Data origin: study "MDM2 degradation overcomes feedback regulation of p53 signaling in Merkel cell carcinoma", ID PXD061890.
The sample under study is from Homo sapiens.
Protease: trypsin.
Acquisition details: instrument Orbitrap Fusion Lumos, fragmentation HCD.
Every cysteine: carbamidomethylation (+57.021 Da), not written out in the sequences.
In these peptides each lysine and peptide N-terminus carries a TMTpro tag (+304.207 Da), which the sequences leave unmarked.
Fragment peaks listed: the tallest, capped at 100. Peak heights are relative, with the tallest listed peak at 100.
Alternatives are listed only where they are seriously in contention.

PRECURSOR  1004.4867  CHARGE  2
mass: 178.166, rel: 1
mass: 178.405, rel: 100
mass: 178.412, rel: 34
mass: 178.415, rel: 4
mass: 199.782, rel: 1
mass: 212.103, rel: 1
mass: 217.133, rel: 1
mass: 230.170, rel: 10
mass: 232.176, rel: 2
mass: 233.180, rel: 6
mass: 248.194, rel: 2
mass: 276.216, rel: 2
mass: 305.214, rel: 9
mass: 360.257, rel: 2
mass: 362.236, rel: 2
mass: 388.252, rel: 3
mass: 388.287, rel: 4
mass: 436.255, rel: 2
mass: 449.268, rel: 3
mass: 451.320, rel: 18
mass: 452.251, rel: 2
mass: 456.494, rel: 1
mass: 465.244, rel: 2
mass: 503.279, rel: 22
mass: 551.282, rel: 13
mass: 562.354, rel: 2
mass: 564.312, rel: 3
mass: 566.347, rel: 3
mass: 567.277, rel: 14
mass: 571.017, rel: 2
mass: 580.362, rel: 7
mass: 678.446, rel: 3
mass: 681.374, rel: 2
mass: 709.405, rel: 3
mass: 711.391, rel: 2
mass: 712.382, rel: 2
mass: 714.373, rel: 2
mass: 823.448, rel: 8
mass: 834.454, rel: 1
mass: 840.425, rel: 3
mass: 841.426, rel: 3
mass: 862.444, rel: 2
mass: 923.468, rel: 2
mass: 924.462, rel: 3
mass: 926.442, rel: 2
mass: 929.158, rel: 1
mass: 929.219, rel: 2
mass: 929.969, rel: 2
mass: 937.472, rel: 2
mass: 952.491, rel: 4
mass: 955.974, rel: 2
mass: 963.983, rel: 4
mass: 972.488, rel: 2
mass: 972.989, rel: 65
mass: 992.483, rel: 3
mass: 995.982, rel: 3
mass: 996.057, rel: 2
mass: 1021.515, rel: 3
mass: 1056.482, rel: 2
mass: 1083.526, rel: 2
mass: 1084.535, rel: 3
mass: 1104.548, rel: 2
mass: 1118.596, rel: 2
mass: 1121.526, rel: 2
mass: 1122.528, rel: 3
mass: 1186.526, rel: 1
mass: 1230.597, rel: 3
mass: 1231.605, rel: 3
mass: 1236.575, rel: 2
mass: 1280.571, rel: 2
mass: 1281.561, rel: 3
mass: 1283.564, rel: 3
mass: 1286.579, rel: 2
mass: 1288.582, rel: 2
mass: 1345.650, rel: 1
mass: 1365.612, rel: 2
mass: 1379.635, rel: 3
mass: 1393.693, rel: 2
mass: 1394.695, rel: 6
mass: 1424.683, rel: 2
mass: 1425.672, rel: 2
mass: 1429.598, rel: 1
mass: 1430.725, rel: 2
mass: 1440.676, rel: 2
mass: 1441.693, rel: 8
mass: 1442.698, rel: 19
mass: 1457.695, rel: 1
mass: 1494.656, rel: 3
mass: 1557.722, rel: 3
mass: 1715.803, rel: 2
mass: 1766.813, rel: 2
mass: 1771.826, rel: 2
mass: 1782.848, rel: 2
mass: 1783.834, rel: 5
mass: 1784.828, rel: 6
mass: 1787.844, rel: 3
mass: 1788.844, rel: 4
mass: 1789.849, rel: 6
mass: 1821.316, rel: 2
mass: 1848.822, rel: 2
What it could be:
* M[+15.9949]DPNFMENEEK [90%]
Modified residues: oxidation on M1
Calculated monoisotopic mass: 2006.9575 Da
Error: +0.7 ppm
Source protein: Pre-mRNA-splicing factor CWC22 homolog (CWC22, Q9HCG8)
Organism: Homo sapiens
Measured neutral mass: 2006.959 Da
Residues the ladder does not order: P3-N4
Peak labels:
ion	m/z
b2-CH4SO	503.279
y1	451.320
b2	567.277
cleaved tag	305.214
y4	823.448
y9	1441.693
y2	580.362
y5	952.491
b6-CH4SO	992.483
y3	709.405
b8-H2O	1281.561
y7 13C	1231.605
y7	1230.597
precursor-CH4SO 2+	972.488
b1	452.251
b4-CH4SO	714.373
b7-CH4SO	1121.526
y2-H2O	562.354
y6	1083.526
b6	1056.482